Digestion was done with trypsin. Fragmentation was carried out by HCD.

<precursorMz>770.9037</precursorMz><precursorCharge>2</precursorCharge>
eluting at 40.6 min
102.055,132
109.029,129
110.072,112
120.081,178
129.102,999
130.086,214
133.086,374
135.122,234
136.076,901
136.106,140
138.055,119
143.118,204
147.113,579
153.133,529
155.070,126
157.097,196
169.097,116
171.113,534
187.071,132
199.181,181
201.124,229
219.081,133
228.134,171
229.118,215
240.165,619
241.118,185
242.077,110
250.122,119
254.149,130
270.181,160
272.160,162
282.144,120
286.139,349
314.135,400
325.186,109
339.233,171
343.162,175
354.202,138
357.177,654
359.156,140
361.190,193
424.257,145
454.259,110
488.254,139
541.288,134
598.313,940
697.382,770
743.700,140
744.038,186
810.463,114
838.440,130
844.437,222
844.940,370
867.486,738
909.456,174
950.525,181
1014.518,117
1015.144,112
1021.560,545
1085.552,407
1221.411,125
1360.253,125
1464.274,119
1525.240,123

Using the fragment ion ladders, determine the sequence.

With m/z 770.9037 and charge 2+, the precursor has a neutral mass of 1539.793 Da.

From a start of water plus a proton (19.018), the y ions read from the C-terminal end:
y1 153.133: +134.115 = K(+6.02)
y2 240.165: +87.032 = S
y3 339.233: +99.068 = V
y4 454.259: +115.026 = D
y5 541.288: +87.029 = S
y6 598.313: +57.025 = G
y7 697.382: +99.069 = V
y8 810.463: +113.081 = L/I
y9 867.486: +57.023 = G
y10 1014.518: +147.032 = M(+15.99)
y11 1085.552: +71.034 = A
End of the y ladder to MH+: 455.25 = unidentified residues

Beginning at a proton (1.007), read the b ions from the N-terminus:
b ion 187.071: +186.064 = a gap that may be W, or A + D, or E + G (this step gives no order)
b ion 357.177: +170.106 = a gap that may be A + V, or G + L/I (this step gives no order)

From b 357.177, y 1085.552 and the neutral mass: 99.08 = V

Sequence with mass gaps: {186.064}{170.106}VAM(ox)GLVGSDVSK(+6). I and L are not distinguished.

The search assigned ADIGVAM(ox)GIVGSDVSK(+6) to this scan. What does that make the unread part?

186.064: AD, 186.064 by calculation
170.106: IG, 170.106 by calculation
Total: 1539.791 Da calculated, 1539.793 Da from the precursor.

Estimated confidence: very high, 99%
Fragment assignments: 135.122 = y1-H2O, 136.106 = y1-NH3, 153.133 = y1, 187.071 = b2, 228.134 = internal GVA, 240.165 = y2, 270.181 = internal IGV, 272.160 = a3, 282.144 = b3-H2O, 286.139 = internal DIG, 339.233 = y3, 357.177 = b4, 359.156 = internal VGSD, 454.259 = y4, 541.288 = y5, 598.313 = y6, 697.382 = y7, 810.463 = y8, 867.486 = y9, 950.525 = y10-CH4SO, 1014.518 = y10, 1021.560 = y11-CH4SO, 1085.552 = y11